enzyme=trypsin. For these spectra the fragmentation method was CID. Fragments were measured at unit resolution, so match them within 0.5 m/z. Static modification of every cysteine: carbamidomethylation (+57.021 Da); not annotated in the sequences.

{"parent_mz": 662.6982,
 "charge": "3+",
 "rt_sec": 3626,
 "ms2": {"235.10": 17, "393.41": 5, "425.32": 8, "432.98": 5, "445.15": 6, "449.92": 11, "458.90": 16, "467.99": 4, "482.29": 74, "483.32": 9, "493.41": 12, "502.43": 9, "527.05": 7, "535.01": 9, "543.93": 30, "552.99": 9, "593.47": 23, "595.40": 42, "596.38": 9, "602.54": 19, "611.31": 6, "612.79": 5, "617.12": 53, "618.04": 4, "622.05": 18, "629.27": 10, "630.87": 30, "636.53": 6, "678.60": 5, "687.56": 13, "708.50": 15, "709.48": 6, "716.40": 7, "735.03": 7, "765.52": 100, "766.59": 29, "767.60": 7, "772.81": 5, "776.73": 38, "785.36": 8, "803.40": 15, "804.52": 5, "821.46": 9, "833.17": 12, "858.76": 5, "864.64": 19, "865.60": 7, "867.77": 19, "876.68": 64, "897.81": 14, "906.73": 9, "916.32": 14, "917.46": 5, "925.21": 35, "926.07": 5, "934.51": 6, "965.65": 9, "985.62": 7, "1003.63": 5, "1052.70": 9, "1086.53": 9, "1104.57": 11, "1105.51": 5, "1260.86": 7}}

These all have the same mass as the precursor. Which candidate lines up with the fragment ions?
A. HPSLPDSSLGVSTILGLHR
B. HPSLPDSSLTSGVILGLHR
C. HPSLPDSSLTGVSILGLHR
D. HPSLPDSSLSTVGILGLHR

Answer D: HPSLPDSSLSTVGILGLHR.

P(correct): 0.99
Assigned peaks: y7 at 765.52 | y4 at 482.29 | y17++ at 876.68 | y18+++ at 617.12 | y5 at 595.40 | y15++ at 776.73 | y18++ at 925.21 | b13-H2O++ at 630.87 | y7 isotope at 766.59 | y8 at 864.64 | b12-H2O++ at 602.54 | b2 at 235.10 | b9-H2O++ at 458.90 | y6 at 708.50 | b8-H2O at 803.40 | b18-H2O++ at 897.81 | b14-H2O++ at 687.56 | y16++ at 833.17 | b11-H2O at 1104.57 | b6-H2O at 629.27 | y10 at 1052.70 | y5 isotope at 596.38 | b8 at 821.46 | b11-H2O++ at 552.99 | b18++ at 906.73 | y9 at 965.65 | b10-H2O++ at 502.43 | y3 at 425.32 | y10++ at 527.05 | y8 isotope at 865.60 | b7-H2O at 716.40 | y6 isotope at 709.48 | b12++ at 611.31 | b9 at 934.51 | b8-H2O isotope at 804.52 | y8++ at 432.98 | b11-H2O isotope at 1105.51 | b9++ at 467.99